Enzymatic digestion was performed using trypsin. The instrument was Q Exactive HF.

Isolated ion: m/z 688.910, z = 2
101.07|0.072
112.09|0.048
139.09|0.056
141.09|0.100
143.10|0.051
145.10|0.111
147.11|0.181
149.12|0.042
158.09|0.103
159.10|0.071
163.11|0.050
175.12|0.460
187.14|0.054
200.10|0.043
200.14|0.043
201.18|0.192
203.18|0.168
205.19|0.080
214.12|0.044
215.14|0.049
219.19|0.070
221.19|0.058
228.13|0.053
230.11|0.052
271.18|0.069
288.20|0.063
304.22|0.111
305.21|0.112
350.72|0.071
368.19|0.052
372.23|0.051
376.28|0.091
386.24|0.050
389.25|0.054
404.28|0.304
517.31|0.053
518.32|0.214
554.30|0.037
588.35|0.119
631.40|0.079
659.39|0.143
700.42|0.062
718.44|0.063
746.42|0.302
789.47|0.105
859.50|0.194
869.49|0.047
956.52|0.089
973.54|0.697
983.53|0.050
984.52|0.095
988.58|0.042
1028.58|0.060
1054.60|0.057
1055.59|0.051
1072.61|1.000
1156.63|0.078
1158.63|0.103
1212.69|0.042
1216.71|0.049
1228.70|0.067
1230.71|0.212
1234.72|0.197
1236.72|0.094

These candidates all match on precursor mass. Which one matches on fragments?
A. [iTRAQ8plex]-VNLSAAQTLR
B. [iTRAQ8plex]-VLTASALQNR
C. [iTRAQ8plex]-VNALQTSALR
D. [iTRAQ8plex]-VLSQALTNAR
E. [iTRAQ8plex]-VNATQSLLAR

[iTRAQ8plex]-VNLSAAQTLR (A). Matched b and y ion counts: 15 for A, 3 for B, 6 for C, 3 for D and 5 for E.

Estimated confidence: 99%
Explained peaks: Imm-Q at 101.07; Imm-R-NH3 at 112.09; y1-NH3 at 158.09; y1 at 175.12; TL-CO internal at 187.14; AQ internal at 200.10; NL-CO internal at 200.14; TL internal at 215.14; NL internal at 228.13; QT internal at 230.11; y2-NH3 at 271.18; y2 at 288.20; y3-NH3 at 372.23; a1 at 376.28; y3 at 389.25; b1 at 404.28; y4 at 517.31; b2 at 518.32; y5 at 588.35; b3 at 631.40; y6 at 659.39; b4-H2O at 700.42; b4 at 718.44; y7 at 746.42; b5 at 789.47; y8 at 859.50; y9-NH3 at 956.52; y9 at 973.54; b7 at 988.58; b8-NH3 at 1072.61